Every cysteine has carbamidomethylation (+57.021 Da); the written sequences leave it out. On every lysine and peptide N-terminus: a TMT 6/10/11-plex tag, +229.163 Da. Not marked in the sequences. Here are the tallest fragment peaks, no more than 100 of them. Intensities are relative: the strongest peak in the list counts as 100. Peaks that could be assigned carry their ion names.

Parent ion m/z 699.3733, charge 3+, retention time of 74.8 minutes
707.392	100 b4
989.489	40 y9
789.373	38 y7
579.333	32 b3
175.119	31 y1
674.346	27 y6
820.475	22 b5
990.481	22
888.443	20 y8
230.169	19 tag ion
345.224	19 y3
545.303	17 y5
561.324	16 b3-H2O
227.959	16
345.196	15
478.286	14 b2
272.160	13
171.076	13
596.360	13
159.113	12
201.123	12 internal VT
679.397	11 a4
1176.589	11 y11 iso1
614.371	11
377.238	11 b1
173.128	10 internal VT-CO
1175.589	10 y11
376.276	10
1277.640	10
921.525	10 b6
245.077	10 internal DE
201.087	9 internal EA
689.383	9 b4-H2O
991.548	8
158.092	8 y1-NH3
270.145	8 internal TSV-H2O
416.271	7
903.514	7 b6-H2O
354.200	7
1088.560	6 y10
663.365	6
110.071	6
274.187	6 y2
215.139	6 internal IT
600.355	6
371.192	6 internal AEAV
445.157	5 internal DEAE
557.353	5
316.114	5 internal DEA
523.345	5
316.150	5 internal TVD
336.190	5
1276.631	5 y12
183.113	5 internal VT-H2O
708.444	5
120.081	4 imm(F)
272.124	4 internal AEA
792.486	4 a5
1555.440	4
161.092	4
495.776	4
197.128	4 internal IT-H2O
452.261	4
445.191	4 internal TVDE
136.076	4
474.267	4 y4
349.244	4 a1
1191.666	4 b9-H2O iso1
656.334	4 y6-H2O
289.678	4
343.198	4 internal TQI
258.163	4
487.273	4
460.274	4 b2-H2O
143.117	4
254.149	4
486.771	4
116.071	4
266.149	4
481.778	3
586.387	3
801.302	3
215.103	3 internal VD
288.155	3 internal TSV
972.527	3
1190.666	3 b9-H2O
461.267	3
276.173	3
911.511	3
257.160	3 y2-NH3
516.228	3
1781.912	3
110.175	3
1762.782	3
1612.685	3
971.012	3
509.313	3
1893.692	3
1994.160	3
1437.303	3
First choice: FTTQITSVTVDEAEAVR (0.99)
PTMs: only the fixed ones
Molecular formula: C88[13C]4H151N22[15N]O32
Theoretical neutral mass: 2095.1000 Da
Measured neutral mass: 2095.098 Da

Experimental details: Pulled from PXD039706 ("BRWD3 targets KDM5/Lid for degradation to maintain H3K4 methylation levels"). The sample originates from Drosophila melanogaster. Conditions of this sample: material: embryos; time: 18-24 h after egg laying; extract: anti-HA immunoprecipitation; mixed conditions: BRWD3-HA IP and Oregon-R control IP, 3 replicates each. For digestion, trypsin was used. Note that the data were acquired on Orbitrap Fusion with HCD fragmentation.